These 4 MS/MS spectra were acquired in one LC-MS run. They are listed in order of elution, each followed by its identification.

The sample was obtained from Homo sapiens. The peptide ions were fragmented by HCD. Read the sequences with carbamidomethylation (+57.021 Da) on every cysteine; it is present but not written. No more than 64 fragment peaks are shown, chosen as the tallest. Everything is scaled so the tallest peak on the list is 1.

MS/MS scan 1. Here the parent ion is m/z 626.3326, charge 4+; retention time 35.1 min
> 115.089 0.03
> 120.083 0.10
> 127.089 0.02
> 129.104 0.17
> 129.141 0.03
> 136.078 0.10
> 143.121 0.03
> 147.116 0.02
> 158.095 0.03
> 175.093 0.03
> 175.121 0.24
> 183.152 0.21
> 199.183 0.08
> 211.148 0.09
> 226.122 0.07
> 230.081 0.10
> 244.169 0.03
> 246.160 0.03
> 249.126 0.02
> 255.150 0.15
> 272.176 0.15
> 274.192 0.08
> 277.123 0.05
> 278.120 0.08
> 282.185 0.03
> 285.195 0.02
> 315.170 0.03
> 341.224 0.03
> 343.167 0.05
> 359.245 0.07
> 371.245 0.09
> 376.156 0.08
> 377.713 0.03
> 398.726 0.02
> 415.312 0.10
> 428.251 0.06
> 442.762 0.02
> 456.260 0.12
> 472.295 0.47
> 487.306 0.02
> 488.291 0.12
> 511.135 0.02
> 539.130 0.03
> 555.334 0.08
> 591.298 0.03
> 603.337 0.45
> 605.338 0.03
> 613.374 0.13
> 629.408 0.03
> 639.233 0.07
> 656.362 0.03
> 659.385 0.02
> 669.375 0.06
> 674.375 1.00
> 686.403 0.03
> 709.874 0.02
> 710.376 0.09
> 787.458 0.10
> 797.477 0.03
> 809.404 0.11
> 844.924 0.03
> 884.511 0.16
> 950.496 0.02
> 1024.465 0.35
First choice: [Carbamyl]-RFYKLHERRCEPIAMTVPR (strong, 90%)
Ion assignments: 120.083 (F immonium); 136.078 (Y immonium); 158.095 (y1-NH3); 175.121 (y1); 183.152 (int. PI-CO); 211.148 (int. PI); 255.150 (y2-NH3); 272.176 (y2); 282.185 (int. PIA); 371.245 (y3); 442.762 (y8²⁺); 472.295 (y4); 603.337 (y5); 656.362 (y6-H2O); 674.375 (y6); 787.458 (y7); 884.511 (y8)

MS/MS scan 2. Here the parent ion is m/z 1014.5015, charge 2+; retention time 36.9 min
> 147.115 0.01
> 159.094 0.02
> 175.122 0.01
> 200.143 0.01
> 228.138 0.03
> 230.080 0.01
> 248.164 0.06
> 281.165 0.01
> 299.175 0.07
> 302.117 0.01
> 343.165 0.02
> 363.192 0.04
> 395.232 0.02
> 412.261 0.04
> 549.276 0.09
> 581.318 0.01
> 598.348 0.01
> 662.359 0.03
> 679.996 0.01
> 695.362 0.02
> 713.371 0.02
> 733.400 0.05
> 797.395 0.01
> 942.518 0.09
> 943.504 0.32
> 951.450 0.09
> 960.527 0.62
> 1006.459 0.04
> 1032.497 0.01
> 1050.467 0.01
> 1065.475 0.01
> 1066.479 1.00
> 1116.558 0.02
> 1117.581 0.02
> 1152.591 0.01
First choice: TGFSRM[Oxidation]SERQVALWDTK (strong, 85%); alternatively anything else (very weak, 15%)
Ion assignments: 147.115 (y1); 159.094 (W immonium); 200.143 (int. QV-CO); 228.138 (int. QV); 248.164 (y2); 299.175 (int. QVA); 302.117 (int. WD); 363.192 (y3); 412.261 (int. QVAL); 662.359 (y5); 733.400 (y6); 942.518 (y8-H2O); 943.504 (y8-NH3); 960.527 (y8)

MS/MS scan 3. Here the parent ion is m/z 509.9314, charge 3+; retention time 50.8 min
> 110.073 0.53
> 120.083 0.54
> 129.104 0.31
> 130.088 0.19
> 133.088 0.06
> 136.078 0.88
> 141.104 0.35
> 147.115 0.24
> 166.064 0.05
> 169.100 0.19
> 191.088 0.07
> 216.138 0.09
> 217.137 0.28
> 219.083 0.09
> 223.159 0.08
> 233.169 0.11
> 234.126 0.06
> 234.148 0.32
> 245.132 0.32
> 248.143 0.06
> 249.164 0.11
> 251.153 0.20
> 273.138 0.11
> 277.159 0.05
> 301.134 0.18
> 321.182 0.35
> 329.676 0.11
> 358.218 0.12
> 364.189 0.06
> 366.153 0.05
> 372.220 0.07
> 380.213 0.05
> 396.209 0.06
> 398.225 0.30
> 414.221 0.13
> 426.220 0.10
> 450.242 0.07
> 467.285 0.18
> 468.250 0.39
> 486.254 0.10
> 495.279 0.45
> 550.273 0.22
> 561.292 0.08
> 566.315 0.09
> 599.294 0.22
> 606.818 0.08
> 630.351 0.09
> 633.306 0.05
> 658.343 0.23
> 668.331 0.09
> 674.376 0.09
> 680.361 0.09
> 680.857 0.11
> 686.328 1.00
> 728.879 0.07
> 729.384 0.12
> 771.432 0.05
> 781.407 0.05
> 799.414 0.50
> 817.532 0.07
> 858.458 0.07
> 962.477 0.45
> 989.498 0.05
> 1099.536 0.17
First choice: APFLHYLSMFSSK (very strong, 99%)
Ion assignments: 110.073 (H immonium); 120.083 (F immonium); 129.104 (y1-H2O); 130.088 (y1-NH3); 136.078 (Y immonium); 141.104 (a2); 147.115 (y1); 169.100 (b2); 191.088 (int. SM-CO); 216.138 (y2-H2O); 217.137 (int. PF-CO); 219.083 (int. SM); 223.159 (int. LH-CO); 234.148 (y2); 245.132 (int. PF); 249.164 (int. YL-CO); 251.153 (int. LH); 273.138 (int. HY-CO); 277.159 (int. YL); 301.134 (int. HY); 321.182 (y3); 358.218 (int. PFL); 364.189 (int. YLS); 366.153 (int. SMF); 398.225 (int. FLH); 414.221 (int. LHY); 450.242 (y4-H2O); 468.250 (y4); 486.254 (y12³⁺); 495.279 (int. PFLH); 550.273 (y9²⁺); 561.292 (int. FLHY); 566.315 (b5); 599.294 (y5); 606.818 (y10²⁺); 658.343 (int. PFLHY); 686.328 (y6); 728.879 (y12²⁺); 729.384 (b6); 771.432 (int. PFLHYL); 781.407 (y7-H2O); 799.414 (y7); 962.477 (y8); 1099.536 (y9)

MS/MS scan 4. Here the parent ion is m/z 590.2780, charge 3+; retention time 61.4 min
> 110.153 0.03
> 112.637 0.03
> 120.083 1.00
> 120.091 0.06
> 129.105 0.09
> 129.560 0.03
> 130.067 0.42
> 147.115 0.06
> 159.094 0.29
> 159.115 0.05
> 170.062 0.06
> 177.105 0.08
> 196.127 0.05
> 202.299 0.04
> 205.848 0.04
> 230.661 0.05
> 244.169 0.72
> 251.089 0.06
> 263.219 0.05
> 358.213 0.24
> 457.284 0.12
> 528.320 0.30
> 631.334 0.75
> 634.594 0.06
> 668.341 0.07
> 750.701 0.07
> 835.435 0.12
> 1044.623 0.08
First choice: [Carbamyl]-SKVTWDSSFCAVNPK (strong, 90%)
Ion assignments: 120.083 (F immonium); 129.105 (y1-H2O); 147.115 (y1); 159.094 (W immonium); 244.169 (y2); 358.213 (b3); 457.284 (y4); 528.320 (y5); 835.435 (y7)